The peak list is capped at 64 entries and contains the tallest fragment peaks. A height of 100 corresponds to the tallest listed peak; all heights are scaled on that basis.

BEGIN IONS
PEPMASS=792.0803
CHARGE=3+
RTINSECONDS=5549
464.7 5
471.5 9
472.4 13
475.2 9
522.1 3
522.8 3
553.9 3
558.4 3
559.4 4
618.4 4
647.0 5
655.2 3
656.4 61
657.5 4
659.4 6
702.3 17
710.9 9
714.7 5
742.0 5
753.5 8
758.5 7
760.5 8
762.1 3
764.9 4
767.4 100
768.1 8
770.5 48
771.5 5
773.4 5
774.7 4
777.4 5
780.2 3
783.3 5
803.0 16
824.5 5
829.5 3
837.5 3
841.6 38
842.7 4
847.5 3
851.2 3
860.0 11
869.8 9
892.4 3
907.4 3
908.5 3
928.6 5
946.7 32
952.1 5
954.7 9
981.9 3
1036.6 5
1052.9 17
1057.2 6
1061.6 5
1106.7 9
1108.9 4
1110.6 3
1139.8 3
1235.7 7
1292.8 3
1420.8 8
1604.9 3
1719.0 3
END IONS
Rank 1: [+229.1629]-AGISTTSVC[+57.0215]EGQIANPSPISR
Assignment confidence: 0.99
Modified residues: a TMT 6/10/11-plex tag on the N-terminus and carbamidomethylation on C9 | Precursor mass error: +1.2 ppm | Matched intensity: 78% | Bonds covered: 16 of 20 | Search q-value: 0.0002 | From protein: Protein FAM222B (FAM222B, Q8WU58) | Residues: 280-300 | Species: Homo sapiens
Ions assigned:
ion	m/z
y4	472.4
y5	559.4
y6	656.4
y7	770.5
y8	841.6
y9	954.7
y11	1139.8
b3	471.5
b4	558.4
b5	659.4
b6	760.5
b7	847.5
b8	946.7
b9	1106.7
b10	1235.7
b10 2+	618.4
b11	1292.8
b11 2+	647.0
b12	1420.8
b12 2+	710.9
b13 2+	767.4
b14	1604.9
b14 2+	803.0
b15	1719.0
b15 2+	860.0
b16 2+	908.5
b17 2+	952.1
b19 2+	1057.2
y7-NH3	753.5
b7-H2O	829.5
b8-H2O	928.6
b13-H2O 2+	758.5
b12-H2O 2+ or b12-NH3 2+	702.3
y6 13C	657.5
y7 13C	771.5
y8 13C	842.7

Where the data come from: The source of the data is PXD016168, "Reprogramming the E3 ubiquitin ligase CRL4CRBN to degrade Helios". The analysed material came from Homo sapiens. The sample: run type: fraction series; strain: Jurkat; material: cells; health: T-cell acute lymphoblastic leukemia cell line; time: 4 hours; tmt channels: vehicle (DMSO) x3, ALV1 1 µM, ALV2 1 µM; fraction: 20. Proteins were digested with trypsin. Spectra were recorded on Orbitrap Fusion Lumos using CID fragmentation. Low-resolution MS/MS; allow 0.5 m/z on fragment masses.